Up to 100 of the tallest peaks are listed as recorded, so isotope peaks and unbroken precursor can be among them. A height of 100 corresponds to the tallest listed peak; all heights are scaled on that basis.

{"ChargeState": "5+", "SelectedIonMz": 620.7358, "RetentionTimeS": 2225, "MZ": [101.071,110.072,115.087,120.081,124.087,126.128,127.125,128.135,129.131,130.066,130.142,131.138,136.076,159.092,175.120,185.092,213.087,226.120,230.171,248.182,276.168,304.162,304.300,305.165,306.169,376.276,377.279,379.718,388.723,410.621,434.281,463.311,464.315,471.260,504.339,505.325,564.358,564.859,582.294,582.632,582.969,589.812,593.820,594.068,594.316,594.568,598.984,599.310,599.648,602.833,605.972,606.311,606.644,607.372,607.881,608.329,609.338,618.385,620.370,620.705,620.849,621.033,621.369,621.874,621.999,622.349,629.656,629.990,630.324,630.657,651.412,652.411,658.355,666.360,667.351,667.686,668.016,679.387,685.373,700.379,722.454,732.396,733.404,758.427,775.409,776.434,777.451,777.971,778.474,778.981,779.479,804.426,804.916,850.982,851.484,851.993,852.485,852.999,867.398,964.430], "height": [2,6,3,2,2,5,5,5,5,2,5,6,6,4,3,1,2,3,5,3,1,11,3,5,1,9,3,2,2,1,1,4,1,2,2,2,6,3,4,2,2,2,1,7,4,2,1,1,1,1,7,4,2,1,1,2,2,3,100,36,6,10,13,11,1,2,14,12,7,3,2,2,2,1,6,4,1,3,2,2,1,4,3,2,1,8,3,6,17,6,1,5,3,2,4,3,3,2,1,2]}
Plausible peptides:
#1 [+229.1629]-MQSK[+229.1629]PGEDFEHAALVPQPDTSK[+229.1629]: 99%
PTMs: a TMT 6/10/11-plex tag on the N-terminus, a TMT 6/10/11-plex tag on K4 and a TMT 6/10/11-plex tag on K22 | Formula: C128[13C]12H222N31[15N]3O42S | Monoisotopic mass: 3098.6315 Da | Share of listed intensity explained: 33% | Protein: Microtubule-associated protein 2 (Map2, P15146) | Location: 184-205 | Residues the ladder does not order: M1-D8, F9-E10, P16-Q17
Peak assignments:
| m/z | ion |
|---|---|
| 101.07 | immonium Q |
| 110.07 | immonium H |
| 120.08 | immonium F |
| 126.13 | reporter |
| 127.13 | reporter |
| 128.14 | reporter |
| 129.13 | reporter |
| 130.14 | reporter |
| 131.14 | reporter |
| 230.17 | whole tag |
| 376.28 | y1 |
| 377.28 | y1 isotope |
| 379.72 | y5-H2O++ |
| 388.72 | y5++ |
| 463.31 | y2 |
| 464.32 | y2 isotope |
| 471.26 | b2-H2O |
| 564.36 | y3 |
| 582.29 | b11+++ |
| 582.63 | b11+++ isotope |
| 582.97 | b11+++ 2nd isotope |
| 605.97 | b12+++ |
| 606.31 | b12+++ isotope |
| 606.64 | b12+++ 2nd isotope |
| 629.66 | b13+++ |
| 629.99 | b13+++ isotope |
| 630.32 | b13+++ 2nd isotope |
| 630.66 | b13+++ 3rd isotope |
| 666.36 | b8++ |
| 667.35 | b14+++ |
| 667.69 | b14+++ isotope |
| 668.02 | b14+++ 2nd isotope |
| 679.39 | y4 |
| 700.38 | b15+++ |
| 758.43 | y5-H2O |
| 775.41 | b17+++ |
| 776.43 | y5 |
| 804.43 | b10++ |

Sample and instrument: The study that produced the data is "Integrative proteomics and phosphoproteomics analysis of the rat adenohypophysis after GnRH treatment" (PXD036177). Species: Rattus norvegicus. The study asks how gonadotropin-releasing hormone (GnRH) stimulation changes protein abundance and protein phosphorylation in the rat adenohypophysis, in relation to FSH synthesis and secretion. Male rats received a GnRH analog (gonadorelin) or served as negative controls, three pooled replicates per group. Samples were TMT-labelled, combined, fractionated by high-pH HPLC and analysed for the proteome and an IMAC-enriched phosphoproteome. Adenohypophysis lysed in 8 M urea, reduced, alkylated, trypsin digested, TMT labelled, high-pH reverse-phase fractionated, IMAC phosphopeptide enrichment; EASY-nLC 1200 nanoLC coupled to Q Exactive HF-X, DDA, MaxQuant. The proteins were cleaved with trypsin. Fragmentation by HCD.